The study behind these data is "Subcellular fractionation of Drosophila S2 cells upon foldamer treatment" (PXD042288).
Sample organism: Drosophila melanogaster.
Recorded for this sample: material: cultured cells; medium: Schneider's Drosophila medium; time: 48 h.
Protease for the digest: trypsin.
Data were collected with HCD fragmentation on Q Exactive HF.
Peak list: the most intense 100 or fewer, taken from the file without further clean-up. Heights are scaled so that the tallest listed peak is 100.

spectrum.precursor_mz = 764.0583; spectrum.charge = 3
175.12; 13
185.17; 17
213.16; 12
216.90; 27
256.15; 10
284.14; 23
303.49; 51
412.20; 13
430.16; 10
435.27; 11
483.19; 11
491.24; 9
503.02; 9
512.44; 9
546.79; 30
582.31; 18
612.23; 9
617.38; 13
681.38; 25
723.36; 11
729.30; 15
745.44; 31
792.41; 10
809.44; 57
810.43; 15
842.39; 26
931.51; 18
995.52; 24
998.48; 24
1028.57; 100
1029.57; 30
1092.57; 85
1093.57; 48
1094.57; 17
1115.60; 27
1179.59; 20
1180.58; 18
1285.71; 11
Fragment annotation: 175.12 is y1; 435.27 is y3; 582.31 is y4; 681.38 is y5; 809.44 is y6; 995.52 is y7; 1092.57 is y8; 546.79 is y8 2+; 1179.59 is y9; 213.16 is b2; 842.39 is b8; 998.48 is b10; 617.38 is y5-CH4SO; 745.44 is y6-CH4SO; 792.41 is y6-NH3; 931.51 is y7-CH4SO; 1028.57 is y8-CH4SO; 1115.60 is y9-CH4SO; 1285.71 is y11-CH4SO; 185.17 is a2; 256.15 is int(PW-CO); 284.14 is int(PW); 412.20 is int(PWQ); 1029.57 is y8-CH4SO isotope; 1093.57 is y8 isotope; 1094.57 is y8 2nd isotope; 1180.58 is y9 isotope
Assignment: IVEGQDAEVGLSPWQVM[Oxidation]LFR
Est. probability: 99%
Modified residues: oxidation on M17; Elemental formula: C103H160N26O31S; Precursor error: +2.9 ppm; Cleavages seen: 11 of 19; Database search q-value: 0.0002; Protein match: Prothrombin (F2, P00735); Residues: 367-386; Neutral mass: 2289.153 Da; Order taken from the database: I1-V2, E3-E8, V9-G10, L18-F19